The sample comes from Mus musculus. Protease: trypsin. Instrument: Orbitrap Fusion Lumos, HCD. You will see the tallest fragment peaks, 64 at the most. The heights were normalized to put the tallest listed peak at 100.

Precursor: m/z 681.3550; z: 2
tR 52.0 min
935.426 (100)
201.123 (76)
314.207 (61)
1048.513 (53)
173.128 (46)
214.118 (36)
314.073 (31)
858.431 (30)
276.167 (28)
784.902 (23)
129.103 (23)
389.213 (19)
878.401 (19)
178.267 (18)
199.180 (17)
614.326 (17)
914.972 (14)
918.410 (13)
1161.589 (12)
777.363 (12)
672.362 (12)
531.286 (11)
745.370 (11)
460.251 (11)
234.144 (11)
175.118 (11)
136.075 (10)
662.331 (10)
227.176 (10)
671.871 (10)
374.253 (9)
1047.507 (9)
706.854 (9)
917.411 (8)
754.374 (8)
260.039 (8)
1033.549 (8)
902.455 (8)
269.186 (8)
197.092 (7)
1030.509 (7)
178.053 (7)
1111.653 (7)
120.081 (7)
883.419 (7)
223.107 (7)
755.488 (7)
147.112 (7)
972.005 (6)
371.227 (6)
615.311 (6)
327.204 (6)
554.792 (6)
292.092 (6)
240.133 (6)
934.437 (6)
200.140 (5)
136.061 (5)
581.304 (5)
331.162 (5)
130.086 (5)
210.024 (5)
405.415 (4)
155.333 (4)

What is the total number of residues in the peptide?
Number of residues: 13.

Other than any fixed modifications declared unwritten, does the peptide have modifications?
Nope.

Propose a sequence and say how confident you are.
SLLLGTDMAANQK, confident, 99%

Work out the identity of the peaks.
y9 935.426; b2 201.123; b3 314.207; y10 1048.513; a2 173.128; y1-H2O 129.103; y3 389.213; y8 878.401; int. LL-CO 199.180; y9-NH3 918.410; y11 1161.589; y7 777.363; precursor-H2O 2+ 672.362; y5 531.286; y4 460.251; y6 662.331; int. LL 227.176; y9-H2O 917.411; b9 902.455; y10-H2O 1030.509; y1 147.112; y11 2+ 581.304; y1-NH3 130.086

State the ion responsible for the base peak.
m/z 935.426 is due to y9, that is, the last 9 residues (GTDMAANQK), charge 1+.

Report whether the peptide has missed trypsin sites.
Zero missed sites.

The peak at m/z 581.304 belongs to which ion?
The peak at m/z 581.304 is the ion y11 2+, which here means the last 11 residues (LLGTDMAANQK), charge 2+.